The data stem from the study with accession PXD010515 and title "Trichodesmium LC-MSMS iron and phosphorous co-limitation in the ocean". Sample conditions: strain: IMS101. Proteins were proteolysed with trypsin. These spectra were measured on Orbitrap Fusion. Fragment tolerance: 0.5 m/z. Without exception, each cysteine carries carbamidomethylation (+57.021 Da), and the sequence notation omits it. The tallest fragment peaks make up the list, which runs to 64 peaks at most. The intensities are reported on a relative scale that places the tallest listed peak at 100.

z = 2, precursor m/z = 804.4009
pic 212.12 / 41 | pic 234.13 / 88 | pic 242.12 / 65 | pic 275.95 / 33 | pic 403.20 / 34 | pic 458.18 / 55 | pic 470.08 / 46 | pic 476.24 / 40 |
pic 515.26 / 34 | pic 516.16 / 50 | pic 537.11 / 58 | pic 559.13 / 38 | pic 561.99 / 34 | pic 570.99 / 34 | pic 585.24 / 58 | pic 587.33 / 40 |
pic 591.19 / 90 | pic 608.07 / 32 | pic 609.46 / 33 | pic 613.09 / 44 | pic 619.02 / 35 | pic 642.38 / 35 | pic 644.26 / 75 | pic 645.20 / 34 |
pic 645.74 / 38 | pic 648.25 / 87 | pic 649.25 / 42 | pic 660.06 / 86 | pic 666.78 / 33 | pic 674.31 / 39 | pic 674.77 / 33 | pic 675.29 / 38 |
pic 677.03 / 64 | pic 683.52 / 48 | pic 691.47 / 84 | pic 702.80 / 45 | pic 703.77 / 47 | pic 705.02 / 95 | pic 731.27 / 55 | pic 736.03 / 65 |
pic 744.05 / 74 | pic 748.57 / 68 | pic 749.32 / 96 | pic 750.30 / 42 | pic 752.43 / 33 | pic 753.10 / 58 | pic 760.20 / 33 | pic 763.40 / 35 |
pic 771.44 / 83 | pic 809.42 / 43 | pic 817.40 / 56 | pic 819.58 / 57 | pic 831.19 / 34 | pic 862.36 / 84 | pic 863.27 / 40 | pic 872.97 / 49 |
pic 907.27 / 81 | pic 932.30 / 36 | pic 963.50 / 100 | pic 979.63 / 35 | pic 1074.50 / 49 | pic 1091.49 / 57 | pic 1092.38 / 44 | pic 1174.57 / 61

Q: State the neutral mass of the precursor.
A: A neutral mass of 1606.787 Da follows from (m/z − 1.00728) × 2.

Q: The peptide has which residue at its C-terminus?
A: K = lysine.

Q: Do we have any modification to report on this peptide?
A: Yes. Mods: oxidation on M5.

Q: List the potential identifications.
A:
1) AGLQM(ox)QTLTGDEISK [firm]

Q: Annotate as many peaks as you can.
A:
234.13	y2
476.24	y4
591.19	y5
648.25	y6
749.32	y7
862.36	y8
963.50	y9
1091.49	y10
242.12	b3
649.25	y6 M+1
750.30	y7 M+1
863.27	y8 M+1
1092.38	y10 M+1

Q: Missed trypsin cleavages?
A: No missed sites.